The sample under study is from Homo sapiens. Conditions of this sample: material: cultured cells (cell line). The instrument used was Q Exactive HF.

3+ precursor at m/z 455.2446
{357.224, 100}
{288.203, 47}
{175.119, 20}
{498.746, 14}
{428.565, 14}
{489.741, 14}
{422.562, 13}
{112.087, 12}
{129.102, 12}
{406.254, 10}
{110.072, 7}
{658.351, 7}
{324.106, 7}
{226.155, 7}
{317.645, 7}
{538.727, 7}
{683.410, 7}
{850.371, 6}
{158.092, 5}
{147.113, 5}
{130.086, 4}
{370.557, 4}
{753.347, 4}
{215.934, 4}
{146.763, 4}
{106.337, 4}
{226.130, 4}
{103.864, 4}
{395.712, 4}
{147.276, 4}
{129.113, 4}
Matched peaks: no assignments
Matches: unidentified